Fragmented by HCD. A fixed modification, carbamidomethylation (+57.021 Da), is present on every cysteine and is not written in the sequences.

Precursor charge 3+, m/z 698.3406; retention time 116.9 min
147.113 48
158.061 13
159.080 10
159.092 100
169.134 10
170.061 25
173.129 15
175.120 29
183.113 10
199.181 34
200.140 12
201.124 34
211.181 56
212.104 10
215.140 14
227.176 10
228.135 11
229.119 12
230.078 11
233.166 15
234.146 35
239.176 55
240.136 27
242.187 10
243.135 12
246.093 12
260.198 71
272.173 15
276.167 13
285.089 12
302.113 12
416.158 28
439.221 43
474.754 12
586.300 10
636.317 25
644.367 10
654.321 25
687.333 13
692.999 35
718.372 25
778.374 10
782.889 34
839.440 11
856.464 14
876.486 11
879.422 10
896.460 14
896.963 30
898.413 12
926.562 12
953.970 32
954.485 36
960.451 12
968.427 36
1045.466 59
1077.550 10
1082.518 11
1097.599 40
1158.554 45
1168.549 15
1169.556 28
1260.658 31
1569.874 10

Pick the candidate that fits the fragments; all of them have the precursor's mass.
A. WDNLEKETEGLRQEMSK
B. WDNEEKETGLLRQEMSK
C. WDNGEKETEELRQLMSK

Which one? A, WDNLEKETEGLRQEMSK. Count of matched b and y ions: 12 for A, 8 for B and 7 for C.

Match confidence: 99%
Peak assignments:
y(1): 147.113
imm(W): 159.092
y(2): 234.146
b(2): 302.113
b(3): 416.158
y(8)²⁺: 474.754
y(16)³⁺: 636.317
y(11)²⁺: 654.321
y(12)²⁺: 718.372
y(13)²⁺: 782.889
y(14)²⁺: 839.440
y(15)²⁺: 896.460
y(16)²⁺: 953.970
y(9): 1077.550